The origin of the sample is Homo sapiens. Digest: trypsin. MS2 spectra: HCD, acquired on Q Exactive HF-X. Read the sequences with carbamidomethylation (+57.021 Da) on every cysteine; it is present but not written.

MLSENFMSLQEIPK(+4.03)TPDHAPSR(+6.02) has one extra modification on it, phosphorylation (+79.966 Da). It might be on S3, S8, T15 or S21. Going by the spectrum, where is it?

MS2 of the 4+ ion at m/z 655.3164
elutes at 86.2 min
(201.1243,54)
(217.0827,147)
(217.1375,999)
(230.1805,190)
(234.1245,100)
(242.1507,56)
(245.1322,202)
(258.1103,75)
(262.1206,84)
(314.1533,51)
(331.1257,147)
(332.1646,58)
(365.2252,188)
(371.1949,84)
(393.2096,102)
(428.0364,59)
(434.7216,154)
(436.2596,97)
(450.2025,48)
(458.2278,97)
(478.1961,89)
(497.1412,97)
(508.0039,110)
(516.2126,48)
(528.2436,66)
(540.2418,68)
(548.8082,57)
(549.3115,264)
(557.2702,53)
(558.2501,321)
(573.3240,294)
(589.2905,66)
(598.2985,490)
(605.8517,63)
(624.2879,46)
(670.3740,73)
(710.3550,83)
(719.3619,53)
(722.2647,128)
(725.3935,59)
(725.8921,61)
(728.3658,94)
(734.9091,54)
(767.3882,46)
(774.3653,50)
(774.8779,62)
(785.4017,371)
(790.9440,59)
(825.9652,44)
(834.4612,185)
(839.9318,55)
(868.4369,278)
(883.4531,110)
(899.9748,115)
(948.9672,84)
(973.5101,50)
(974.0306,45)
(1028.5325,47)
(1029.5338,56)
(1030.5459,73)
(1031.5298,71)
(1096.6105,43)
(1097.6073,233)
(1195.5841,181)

T15, not S21, is consistent with y3 at 365.2252, y5 at 573.3240 and y7 at 785.4017. Compatible with y10++ at 598.2985, y14++ at 839.9318 and y10 at 1195.5841: T15. Not compatible: S8. Fits T15, not S3: y10++ at 598.2985, y15++ at 883.4531 and y10 at 1195.5841. So it is T15: MLSENFMSLQEIPK(+4.03)T(+79.97)PDHAPSR(+6.02).

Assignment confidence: very strong, 99%
Explained peaks: y3 = 365.2252, y4 = 436.2596, y5 = 573.3240, y7 = 785.4017, y7++ = 393.2096, y10 = 1195.5841, y10++ = 598.2985, y12++ = 719.3619, y14++ = 839.9318, y15++ = 883.4531, y16++ = 948.9672, b2 = 245.1322, b3 = 332.1646, y7-H2O = 767.3882, y8-H3PO4 = 868.4369, y8-H3PO4++ = 434.7216, y10-H3PO4 = 1097.6073, y10-H3PO4++ = 549.3115, y11-H3PO4++ = 605.8517, y12-H3PO4++ = 670.3740, y12-H2O++ = 710.3550, y13-NH3++ = 774.8779, y14-H3PO4++ = 790.9440, y15-H3PO4++ = 834.4612, y16-H3PO4++ = 899.9748, y17-H3PO4++ = 973.5101, y18-H3PO4++ = 1030.5459, b3-H2O = 314.1533, a2 = 217.1375, int(LS) = 201.1243, int(SE) = 217.0827, int(PK(+4.03)) = 230.1805, int(NF-CO) = 234.1245, int(LQ) = 242.1507, int(QE) = 258.1103, int(NF) = 262.1206, int(SEN) = 331.1257, int(LQE) = 371.1949, int(SLQE) = 458.2278, int(SENF) = 478.1961